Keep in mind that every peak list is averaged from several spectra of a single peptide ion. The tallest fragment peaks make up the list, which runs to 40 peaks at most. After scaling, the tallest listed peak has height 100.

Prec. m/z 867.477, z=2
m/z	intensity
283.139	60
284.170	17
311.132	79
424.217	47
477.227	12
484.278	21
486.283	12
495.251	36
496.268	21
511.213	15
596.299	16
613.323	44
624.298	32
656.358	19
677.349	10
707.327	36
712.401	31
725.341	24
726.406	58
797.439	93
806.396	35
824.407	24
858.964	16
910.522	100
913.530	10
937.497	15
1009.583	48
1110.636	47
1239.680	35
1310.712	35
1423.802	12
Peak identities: 284.170 y2 +HK, 484.278 y4 +SI, 613.323 y5 +E, 726.406 y6 +I, 797.439 y7 +A, 910.522 y8 +L, 1009.583 y9 +V, 1110.636 y10 +T, 1239.680 y11 +E, 1310.712 y12 +A, 1423.802 y13 +I, 712.401 y13^2+, 311.132 b2 +FY, 424.217 b3 +I, 495.251 b4 +A, 624.298 b5 +E, 725.341 b6 +T, 824.407 b7 +V, 937.497 b8 +L, 596.299 y5-NH3, 707.327 b6-H2O, 806.396 b7-H2O, 283.139 a2, 477.227 int. YIAE
Plausible peptides:
- FYIAETVLAIESIHK, 99%
Modified residues: none; Chemical formula: C82H128N18O23; Calculated mass: 1732.9400 Da; Residues whose order the peaks leave open: F1-Y2, S12-I13, H14-K15

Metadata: The sample is from Zea mays. Spectra were acquired by CID fragmentation.